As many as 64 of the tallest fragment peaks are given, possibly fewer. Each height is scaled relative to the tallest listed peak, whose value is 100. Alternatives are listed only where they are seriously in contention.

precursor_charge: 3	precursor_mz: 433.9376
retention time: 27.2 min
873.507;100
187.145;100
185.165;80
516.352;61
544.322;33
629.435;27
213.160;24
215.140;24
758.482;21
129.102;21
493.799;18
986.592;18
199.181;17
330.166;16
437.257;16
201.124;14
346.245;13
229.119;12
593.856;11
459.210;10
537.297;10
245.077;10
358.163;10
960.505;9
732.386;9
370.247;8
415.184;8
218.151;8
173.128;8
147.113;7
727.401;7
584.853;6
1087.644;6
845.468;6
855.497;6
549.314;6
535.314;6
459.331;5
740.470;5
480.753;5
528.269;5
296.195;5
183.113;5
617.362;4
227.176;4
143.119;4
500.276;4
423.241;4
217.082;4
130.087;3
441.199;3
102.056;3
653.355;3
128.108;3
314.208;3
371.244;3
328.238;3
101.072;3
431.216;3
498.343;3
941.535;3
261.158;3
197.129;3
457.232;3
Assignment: IVTLDEIGLKAK
Reliability: very strong, 99%
Mods: none; Molecular formula: C59H106N14O18; Precursor mass error: +7.7 ppm; Matched intensity: 85%; Backbone bonds with an ion: 11 of 11; From protein: DNA-directed RNA polymerase subunit Rpo12 (rpo12, Q6M0M2); Measured neutral mass: 1298.791 Da
Peak assignments:
y_1	147.113
y_2	218.151
y_3	346.245
y_4	459.331
y_5	516.352
y_6	629.435
y_7	758.482
y_8	873.507
y_8(2+)	437.257
y_9	986.592
y_9(2+)	493.799
y_10	1087.644
y_10(2+)	544.322
y_11(2+)	593.856
b_2	213.160
b_3	314.208
y_1-H2O	129.102
y_1-NH3	130.087
y_2-NH3	201.124
y_3-H2O	328.238
y_7-H2O	740.470
y_8-H2O	855.497
y_10-H2O(2+)	535.314
y_11-H2O(2+)	584.853
b_3-H2O	296.195
b_6-H2O	653.355
a_2	185.165
int TL-CO	187.145
int TL-H2O	197.129
int TL	215.140
int DE-CO	217.082
int LD	229.119
int DE	245.077
int TLD	330.166
int LDE	358.163
int GLKA	370.247
int DEIG	415.184
int TLDE	459.210
E immonium	102.056

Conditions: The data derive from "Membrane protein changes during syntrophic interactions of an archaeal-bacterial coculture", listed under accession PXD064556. Organisms in this study: Nitratidesulfovibrio vulgaris str. Hildenborough and Methanococcus maripaludis S2. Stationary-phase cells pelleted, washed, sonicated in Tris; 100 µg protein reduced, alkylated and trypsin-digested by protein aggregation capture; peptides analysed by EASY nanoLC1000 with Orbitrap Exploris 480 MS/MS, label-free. The peptides come from proteins digested with trypsin. Fragmentation by HCD; spectra measured on Orbitrap Exploris 480.